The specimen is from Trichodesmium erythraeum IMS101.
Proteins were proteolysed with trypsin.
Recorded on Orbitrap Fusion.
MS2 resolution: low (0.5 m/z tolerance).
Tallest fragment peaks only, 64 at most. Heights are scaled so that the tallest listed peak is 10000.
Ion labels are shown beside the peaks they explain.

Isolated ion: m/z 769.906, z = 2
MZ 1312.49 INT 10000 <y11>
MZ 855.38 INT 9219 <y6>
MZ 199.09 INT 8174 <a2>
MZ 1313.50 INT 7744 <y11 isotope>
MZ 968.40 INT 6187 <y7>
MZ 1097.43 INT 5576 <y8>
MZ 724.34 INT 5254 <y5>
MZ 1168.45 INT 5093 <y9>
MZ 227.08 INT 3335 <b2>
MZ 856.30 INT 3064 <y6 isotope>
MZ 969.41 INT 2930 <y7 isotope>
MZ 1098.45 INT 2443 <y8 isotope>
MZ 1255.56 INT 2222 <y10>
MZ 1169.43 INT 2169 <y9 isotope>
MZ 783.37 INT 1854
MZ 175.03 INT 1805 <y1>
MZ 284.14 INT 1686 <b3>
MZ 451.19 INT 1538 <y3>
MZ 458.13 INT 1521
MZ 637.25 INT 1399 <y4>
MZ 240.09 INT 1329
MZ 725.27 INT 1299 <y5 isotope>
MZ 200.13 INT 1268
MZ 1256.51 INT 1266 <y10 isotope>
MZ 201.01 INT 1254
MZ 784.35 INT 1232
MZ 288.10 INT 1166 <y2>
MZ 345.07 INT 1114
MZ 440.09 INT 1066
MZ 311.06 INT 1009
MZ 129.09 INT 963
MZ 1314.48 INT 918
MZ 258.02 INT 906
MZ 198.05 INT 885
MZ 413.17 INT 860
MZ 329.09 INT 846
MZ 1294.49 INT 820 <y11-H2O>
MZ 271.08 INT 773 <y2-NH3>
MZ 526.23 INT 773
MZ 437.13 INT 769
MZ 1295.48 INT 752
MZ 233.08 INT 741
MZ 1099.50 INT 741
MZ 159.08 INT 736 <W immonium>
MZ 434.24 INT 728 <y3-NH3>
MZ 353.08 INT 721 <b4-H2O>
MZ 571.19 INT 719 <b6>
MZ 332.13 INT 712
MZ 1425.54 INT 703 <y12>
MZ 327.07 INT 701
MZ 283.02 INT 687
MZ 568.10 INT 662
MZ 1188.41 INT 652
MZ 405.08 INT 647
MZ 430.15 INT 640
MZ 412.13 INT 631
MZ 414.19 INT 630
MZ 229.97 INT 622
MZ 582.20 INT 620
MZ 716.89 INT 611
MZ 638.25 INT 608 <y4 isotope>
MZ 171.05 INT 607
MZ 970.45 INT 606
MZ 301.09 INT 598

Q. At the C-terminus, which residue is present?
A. R (arginine).

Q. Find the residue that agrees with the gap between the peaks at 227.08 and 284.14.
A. A difference of 57.06 is observed; it matches glycine (G), residue mass 57.02.

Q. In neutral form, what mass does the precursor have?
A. It is 1537.797 Da, since (m/z − 1.00728) × 2 gives that value.

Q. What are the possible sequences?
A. LLGSAEIMSWYIR (prob. 0.99)

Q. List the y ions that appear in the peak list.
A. y1, y2, y3, y4, y5, y6, y7, y8, y9, y10, y11 and y12.

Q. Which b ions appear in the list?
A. b2, b3 and b6.

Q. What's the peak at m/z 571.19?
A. m/z 571.19 is assigned as b6, that is, the first 6 residues (LLGSAE), charge 1+.